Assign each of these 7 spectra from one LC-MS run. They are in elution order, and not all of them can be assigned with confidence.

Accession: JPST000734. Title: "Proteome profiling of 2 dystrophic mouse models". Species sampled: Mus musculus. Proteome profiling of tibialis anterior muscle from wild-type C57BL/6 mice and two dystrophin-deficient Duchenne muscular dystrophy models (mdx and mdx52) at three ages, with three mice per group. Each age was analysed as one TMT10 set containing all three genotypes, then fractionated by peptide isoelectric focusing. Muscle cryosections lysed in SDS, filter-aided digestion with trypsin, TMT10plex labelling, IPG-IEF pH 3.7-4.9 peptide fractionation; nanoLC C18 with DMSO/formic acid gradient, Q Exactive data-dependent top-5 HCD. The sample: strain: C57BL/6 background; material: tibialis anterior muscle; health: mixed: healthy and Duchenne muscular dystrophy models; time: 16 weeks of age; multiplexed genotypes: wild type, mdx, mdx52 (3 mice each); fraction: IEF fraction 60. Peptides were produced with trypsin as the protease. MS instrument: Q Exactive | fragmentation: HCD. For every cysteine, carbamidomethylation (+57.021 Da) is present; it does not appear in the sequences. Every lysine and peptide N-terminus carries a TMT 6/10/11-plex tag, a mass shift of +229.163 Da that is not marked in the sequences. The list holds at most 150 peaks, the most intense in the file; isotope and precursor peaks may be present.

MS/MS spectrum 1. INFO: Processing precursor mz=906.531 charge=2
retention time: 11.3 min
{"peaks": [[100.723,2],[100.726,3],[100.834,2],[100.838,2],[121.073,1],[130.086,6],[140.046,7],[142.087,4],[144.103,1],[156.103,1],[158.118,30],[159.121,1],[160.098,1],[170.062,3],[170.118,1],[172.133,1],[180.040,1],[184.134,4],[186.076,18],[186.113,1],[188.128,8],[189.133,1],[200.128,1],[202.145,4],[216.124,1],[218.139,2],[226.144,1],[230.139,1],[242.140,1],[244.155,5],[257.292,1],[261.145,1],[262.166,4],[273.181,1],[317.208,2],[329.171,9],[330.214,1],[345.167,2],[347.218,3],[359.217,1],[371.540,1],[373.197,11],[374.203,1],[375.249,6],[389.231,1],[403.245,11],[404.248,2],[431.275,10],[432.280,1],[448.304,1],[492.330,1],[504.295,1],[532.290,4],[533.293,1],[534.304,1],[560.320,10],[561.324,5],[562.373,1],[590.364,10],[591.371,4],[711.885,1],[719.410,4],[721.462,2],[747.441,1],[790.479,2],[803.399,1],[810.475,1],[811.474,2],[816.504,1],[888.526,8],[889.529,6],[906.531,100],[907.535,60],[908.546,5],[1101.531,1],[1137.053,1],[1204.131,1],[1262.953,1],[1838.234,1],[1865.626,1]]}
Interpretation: unassigned

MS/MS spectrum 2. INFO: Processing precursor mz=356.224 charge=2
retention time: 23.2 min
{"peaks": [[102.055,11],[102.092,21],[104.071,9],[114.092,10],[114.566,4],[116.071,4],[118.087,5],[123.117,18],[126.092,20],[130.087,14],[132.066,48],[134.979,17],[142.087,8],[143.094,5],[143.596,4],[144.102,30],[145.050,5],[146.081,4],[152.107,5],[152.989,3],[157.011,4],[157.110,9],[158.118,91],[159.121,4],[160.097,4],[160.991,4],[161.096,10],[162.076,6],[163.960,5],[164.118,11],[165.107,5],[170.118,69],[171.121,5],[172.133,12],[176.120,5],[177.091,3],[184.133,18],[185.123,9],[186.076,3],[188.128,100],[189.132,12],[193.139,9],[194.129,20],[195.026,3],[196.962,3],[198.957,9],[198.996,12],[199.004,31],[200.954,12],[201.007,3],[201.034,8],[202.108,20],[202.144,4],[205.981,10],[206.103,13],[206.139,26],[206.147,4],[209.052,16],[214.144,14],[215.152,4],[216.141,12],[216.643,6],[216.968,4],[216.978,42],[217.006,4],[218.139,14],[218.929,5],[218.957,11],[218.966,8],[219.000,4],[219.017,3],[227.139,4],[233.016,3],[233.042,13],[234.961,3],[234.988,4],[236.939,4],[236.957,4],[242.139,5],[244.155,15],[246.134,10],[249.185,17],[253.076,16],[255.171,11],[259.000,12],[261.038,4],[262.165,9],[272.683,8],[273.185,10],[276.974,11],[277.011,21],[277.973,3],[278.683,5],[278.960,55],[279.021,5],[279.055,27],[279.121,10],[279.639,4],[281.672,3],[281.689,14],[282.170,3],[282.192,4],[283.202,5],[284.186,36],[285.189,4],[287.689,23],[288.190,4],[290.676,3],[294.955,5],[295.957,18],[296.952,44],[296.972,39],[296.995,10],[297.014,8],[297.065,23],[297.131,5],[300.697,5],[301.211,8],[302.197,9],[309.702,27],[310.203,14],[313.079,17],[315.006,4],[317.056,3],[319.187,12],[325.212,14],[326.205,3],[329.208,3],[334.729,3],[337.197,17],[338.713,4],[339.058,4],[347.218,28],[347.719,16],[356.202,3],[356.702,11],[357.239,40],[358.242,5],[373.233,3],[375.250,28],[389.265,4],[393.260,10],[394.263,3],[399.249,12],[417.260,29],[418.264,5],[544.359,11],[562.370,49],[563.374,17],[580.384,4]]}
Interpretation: none found

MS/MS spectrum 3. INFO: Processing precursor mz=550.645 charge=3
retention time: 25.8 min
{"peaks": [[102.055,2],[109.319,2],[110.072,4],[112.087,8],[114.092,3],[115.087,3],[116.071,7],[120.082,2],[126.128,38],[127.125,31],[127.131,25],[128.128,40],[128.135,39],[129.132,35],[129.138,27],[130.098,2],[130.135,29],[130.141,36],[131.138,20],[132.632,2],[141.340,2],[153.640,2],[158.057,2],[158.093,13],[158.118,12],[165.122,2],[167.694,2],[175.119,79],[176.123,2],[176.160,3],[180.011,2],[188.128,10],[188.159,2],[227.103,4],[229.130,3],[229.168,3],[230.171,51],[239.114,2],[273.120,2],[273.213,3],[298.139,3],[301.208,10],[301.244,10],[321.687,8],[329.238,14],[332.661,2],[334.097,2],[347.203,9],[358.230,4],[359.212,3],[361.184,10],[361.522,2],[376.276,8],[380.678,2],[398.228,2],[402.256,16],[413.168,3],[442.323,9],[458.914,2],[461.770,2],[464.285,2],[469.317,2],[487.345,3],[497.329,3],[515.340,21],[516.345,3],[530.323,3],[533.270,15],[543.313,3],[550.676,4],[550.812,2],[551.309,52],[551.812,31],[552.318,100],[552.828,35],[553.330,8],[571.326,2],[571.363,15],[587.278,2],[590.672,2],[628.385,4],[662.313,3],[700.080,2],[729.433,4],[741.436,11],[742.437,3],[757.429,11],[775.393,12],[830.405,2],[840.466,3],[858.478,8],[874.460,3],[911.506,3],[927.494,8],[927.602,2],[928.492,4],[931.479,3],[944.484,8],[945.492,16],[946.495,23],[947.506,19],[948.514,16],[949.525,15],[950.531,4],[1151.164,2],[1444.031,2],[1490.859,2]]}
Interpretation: unassigned

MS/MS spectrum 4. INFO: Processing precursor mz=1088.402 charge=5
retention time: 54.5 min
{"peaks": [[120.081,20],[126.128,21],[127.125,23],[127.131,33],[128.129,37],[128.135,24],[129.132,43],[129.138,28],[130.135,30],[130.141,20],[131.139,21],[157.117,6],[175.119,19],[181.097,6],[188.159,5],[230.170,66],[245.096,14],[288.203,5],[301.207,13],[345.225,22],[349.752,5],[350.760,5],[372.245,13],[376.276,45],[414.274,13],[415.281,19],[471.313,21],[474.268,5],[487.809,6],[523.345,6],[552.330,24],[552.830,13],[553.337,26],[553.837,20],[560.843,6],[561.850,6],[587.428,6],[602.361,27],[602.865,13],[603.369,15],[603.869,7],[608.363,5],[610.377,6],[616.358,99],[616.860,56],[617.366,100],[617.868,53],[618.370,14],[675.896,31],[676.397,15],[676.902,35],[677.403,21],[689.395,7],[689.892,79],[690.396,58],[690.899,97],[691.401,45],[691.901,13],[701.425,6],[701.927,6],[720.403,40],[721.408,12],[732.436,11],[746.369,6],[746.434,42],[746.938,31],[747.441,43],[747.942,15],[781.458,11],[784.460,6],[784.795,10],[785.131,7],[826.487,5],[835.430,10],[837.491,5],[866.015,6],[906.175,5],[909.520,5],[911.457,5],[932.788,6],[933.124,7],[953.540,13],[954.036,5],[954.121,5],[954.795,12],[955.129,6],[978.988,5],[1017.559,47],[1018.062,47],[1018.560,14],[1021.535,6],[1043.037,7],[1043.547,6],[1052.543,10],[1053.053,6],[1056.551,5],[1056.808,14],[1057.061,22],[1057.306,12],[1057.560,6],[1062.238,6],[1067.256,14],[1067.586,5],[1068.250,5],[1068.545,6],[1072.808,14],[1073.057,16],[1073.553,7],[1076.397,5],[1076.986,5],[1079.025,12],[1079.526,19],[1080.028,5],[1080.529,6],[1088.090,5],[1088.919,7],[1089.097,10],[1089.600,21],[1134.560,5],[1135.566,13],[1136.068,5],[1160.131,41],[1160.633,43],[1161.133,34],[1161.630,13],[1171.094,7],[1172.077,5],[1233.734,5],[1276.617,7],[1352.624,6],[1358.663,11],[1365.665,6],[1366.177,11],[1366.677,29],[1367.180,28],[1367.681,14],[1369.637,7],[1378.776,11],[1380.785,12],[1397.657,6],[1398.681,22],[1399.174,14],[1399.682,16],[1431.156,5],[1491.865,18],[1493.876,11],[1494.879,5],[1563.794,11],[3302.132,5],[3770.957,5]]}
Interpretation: none found

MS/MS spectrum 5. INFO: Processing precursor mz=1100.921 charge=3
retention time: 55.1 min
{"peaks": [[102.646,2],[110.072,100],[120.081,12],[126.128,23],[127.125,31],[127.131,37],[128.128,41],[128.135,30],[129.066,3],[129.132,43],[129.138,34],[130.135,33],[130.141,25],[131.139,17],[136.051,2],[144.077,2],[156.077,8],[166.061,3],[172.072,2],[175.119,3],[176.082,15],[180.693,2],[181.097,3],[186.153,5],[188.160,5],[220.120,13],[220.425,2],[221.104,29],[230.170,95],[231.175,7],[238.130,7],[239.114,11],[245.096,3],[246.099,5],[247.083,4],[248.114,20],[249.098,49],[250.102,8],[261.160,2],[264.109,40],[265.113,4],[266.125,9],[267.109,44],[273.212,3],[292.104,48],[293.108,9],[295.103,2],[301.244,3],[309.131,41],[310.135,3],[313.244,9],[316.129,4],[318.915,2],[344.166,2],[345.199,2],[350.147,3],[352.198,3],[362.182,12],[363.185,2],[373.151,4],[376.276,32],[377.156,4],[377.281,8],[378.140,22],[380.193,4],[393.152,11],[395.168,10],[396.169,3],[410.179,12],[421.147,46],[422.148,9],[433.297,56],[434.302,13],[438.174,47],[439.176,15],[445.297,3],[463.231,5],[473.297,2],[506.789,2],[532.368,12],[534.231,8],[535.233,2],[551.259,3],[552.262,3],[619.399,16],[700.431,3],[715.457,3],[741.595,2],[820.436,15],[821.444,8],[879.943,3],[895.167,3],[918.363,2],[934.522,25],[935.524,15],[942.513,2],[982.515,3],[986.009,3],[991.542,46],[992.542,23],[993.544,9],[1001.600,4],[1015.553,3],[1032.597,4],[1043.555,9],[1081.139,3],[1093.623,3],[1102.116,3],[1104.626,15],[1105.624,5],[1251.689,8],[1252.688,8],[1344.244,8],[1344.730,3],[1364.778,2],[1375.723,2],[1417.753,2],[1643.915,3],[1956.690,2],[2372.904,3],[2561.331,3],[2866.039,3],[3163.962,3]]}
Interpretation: no peptide assigned

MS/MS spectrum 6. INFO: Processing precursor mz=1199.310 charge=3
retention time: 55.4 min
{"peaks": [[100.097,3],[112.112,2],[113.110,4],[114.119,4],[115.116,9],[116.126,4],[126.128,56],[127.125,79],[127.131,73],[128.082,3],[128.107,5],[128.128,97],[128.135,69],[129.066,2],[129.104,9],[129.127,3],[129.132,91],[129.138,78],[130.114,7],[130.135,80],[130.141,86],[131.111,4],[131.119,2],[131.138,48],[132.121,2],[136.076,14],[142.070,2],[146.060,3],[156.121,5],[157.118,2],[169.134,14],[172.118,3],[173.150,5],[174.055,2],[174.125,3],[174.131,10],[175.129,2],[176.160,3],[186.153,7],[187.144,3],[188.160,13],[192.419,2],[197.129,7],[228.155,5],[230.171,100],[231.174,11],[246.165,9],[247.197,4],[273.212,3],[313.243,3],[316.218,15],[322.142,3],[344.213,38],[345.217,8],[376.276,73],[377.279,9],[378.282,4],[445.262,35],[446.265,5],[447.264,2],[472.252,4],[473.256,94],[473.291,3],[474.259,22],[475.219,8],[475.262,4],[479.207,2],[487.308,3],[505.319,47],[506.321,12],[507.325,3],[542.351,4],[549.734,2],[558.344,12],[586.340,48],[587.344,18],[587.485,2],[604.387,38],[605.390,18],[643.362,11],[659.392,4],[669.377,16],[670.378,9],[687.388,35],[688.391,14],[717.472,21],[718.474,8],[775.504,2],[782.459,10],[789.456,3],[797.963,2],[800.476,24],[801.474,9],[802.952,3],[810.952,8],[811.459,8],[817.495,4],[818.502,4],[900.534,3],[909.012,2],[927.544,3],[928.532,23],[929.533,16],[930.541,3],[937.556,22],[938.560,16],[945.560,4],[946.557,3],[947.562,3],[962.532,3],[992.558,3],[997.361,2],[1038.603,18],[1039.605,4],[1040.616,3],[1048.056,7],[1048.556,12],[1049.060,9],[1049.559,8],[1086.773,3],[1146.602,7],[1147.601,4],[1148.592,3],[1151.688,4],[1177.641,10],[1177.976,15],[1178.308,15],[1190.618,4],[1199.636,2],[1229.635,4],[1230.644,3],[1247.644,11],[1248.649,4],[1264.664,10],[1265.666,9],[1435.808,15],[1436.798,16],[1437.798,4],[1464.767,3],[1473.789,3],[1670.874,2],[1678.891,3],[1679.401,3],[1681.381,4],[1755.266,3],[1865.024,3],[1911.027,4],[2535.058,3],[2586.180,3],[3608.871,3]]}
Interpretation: unknown

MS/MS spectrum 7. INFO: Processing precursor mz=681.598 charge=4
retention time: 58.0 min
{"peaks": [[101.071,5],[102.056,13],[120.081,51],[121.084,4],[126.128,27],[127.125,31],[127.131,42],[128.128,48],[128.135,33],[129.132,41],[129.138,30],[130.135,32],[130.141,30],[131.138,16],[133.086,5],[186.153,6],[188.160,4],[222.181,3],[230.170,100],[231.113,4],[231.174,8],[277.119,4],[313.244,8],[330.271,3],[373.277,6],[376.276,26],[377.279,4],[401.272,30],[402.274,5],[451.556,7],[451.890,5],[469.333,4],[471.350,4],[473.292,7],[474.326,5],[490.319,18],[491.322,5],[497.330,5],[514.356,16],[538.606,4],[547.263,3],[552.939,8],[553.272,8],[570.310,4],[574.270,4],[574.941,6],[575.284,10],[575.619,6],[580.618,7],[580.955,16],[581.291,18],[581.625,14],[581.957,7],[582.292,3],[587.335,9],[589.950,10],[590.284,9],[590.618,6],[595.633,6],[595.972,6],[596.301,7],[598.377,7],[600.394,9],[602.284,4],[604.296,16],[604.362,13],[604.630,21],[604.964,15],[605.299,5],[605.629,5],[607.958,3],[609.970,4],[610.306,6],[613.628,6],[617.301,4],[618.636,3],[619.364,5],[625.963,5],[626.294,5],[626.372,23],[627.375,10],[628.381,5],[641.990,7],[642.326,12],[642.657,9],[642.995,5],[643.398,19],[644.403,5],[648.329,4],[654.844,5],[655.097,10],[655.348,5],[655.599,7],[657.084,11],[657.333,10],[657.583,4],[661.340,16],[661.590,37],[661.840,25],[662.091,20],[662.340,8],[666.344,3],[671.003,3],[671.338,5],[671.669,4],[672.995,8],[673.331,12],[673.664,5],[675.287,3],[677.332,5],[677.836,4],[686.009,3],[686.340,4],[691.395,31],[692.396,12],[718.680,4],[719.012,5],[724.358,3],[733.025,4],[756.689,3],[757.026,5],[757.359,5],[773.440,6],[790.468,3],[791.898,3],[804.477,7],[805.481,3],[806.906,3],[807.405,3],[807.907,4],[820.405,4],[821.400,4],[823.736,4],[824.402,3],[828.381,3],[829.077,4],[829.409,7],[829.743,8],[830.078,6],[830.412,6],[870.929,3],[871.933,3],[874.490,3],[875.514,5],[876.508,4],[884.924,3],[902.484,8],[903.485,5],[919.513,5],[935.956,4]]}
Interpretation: none found